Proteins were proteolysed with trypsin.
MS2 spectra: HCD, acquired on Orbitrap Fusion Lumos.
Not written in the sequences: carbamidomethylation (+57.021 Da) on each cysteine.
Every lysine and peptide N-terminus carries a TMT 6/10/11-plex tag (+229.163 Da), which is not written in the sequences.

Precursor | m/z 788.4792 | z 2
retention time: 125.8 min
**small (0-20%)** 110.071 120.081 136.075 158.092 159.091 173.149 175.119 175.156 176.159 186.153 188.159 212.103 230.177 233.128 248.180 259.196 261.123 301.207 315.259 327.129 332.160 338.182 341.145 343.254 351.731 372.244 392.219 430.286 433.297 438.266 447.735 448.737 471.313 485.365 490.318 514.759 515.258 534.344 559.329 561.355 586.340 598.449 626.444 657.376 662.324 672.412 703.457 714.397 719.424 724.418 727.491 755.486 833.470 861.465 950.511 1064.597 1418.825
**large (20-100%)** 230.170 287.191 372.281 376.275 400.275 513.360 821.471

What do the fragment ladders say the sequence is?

At charge 2+, a precursor m/z of 788.4792 gives a neutral mass of 1574.944 Da.

The y ions, taken from the C-terminus, build up from water plus a proton (19.018):
y1 376.275: +357.257 = K(+229.16)
y2 490.318: +114.043 = N
y3 561.355: +71.037 = A
y4 724.418: +163.063 = Y
y5 821.471: +97.053 = P
y6 950.511: +129.040 = E
From the final y ion to the full peptide (MH+): 625.44 = an unread stretch

We read the b series from the N-terminus, starting from a proton (1.007):
b1 287.191: +286.184 = G with the terminal +229.16
b2 400.275: +113.084 = L/I
b3 513.360: +113.085 = L/I
b4 626.444: +113.084 = L/I
b5 755.486: +129.042 = E

Matched peptide: GLLLEPYANK. Calculated mass: 1574.944 Da. The ladders do not distinguish L from I.

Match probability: 0.99
Marked peaks:
230.170  tag ion
400.275  b2
513.360  b3
372.281  a2
287.191  b1
376.275  y1
821.471  y5
626.444  b4
755.486  b5
485.365  a3
490.318  y2
561.355  y3
136.075  imm Y
727.491  a5
598.449  a4
259.196  a1
724.418  y4
950.511  y6
233.128  internal PY-28
261.123  internal PY
332.160  internal PYA